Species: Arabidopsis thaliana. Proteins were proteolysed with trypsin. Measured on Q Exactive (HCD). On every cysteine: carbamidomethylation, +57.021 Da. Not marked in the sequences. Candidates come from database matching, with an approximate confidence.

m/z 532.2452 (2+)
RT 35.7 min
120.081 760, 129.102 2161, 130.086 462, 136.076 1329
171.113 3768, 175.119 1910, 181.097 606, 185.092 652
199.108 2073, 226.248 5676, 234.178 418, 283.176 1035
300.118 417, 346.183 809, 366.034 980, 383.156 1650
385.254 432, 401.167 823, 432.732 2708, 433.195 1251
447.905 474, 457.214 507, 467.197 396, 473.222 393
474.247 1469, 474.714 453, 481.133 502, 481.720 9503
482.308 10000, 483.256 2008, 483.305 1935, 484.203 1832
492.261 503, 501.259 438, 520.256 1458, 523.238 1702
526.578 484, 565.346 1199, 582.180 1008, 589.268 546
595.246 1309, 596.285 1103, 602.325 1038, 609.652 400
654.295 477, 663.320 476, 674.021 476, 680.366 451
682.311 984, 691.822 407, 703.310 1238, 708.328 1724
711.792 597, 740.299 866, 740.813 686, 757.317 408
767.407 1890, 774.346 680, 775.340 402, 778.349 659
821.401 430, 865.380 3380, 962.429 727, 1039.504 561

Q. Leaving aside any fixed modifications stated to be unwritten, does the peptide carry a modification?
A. Yes, modified as follows: phosphorylation on T5.

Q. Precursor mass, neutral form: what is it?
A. 1062.476 Da. Working: subtract the proton mass 1.00728 from the m/z, then multiply by 2.

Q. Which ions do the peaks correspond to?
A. 171.113 a2, 175.119 y1, 181.097 b2-H2O, 185.092 internal-PS, 199.108 b2, 283.176 y5-H3PO4++, 300.118 internal-PSD, 383.156 b4-H2O, 385.254 y3, 401.167 b4, 432.732 y8-H3PO4++, 433.195 y7++, 481.133 internal-PSDT(+79.97), 481.720 y8++, 482.308 y4, 483.256 prec-H3PO4++, 484.203 b5-H3PO4, 523.238 prec-H2O++, 565.346 y5-H3PO4, 582.180 b5, 663.320 y5, 680.366 y6-H3PO4, 767.407 y7-H3PO4, 778.349 y6, 865.380 y7, 962.429 y8

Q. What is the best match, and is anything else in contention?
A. TPSDT(+79.97)PPLR (confidence 99%)

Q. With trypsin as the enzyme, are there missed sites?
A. Missed sites: 0.

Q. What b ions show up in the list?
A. b2, b4 and b5.

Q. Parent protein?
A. Protein KINESIN LIGHT CHAIN-RELATED 1 (KLCR1, O81629), residues 12 to 20.

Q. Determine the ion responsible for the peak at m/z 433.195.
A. m/z 433.195 is identified as y7++, representing the last 7 residues (SDTPPLR), charge 2+.